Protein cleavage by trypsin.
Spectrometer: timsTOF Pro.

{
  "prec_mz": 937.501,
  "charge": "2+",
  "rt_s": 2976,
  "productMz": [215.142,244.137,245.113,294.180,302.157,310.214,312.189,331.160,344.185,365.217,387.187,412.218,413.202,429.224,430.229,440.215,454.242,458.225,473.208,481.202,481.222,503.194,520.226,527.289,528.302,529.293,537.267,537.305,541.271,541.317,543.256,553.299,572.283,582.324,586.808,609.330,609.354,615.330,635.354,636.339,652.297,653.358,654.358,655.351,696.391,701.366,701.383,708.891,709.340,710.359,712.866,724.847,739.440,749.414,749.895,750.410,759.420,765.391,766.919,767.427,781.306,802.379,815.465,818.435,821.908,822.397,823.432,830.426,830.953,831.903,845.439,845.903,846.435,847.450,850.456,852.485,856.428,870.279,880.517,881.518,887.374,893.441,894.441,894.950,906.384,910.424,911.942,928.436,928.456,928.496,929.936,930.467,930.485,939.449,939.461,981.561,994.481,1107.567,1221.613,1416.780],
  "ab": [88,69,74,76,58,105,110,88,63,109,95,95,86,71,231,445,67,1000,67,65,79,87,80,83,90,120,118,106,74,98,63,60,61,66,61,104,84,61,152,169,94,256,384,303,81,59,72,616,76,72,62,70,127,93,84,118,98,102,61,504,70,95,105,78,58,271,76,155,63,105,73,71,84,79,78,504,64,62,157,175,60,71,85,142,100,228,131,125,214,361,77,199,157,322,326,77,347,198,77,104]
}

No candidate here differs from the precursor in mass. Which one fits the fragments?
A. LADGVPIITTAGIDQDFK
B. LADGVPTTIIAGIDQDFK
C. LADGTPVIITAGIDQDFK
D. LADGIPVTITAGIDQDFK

Option C.

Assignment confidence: 99%
Matched peaks: 294.180 (y2) | 537.267 (y4) | 652.297 (y5) | 765.391 (y6) | 822.397 (y7) | 893.441 (y8) | 994.481 (y9) | 1107.567 (y10) | 1416.780 (y13) | 708.891 (y13^2) | 759.420 (y14^2) | 845.439 (y16^2) | 458.225 (b5) | 654.358 (b7) | 767.427 (b8) | 880.517 (b9) | 981.561 (b10) | 750.410 (y14-18^2) | 440.215 (b5-18) | 636.339 (b7-18) | 749.414 (b8-18) | 430.229 (a5) | 739.440 (a8) | 928.496 (parent-18^2) | 310.214 (internal PVI) | 881.518 (b9 isotope)